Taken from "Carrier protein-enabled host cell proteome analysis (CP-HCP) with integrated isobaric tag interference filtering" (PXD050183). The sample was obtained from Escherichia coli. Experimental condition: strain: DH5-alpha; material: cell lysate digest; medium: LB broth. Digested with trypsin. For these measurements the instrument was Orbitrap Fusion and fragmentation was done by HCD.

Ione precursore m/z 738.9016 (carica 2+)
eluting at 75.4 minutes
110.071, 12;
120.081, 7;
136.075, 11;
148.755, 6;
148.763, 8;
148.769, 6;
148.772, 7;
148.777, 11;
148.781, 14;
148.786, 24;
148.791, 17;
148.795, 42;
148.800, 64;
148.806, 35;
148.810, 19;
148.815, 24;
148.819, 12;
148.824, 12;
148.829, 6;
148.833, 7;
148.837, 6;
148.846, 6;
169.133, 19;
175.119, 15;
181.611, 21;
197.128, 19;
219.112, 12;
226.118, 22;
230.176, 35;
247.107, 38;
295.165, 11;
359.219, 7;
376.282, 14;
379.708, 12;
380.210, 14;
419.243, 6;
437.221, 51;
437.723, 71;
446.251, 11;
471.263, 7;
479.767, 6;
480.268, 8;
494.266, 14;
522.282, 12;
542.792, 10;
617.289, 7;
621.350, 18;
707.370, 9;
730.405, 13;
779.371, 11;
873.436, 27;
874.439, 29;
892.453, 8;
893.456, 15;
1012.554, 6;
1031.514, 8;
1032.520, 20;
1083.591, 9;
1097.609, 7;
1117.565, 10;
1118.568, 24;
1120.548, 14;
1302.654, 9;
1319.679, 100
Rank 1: [TMT6plex]-EYVHDIPVYL (fairly confident, 95%)
PTMs: a TMT 6/10/11-plex tag on the N-terminus
Mass error: +1.6 ppm
Share of listed intensity explained: 20%
Bond coverage: 6 of 9
Protein match: Glucokinase (glk, P0A6V9)
Residues: 289-298
Protein's organism: Escherichia coli
Observed mass: 1475.789 Da
Termini: one end was not made by the enzyme
Stretches of unproven order: H4-D5, I6-P7, Y9-L10
Ion assignments: imm. H = 110.071, imm. Y = 136.075, y2 = 295.165, b1 = 359.219, b5^2 = 437.221, b2 = 522.282, b3 = 621.350, precursor-NH3^2 = 730.405, b5 = 873.436, b5 iso1 = 874.439, b7 = 1083.591, y9 = 1118.568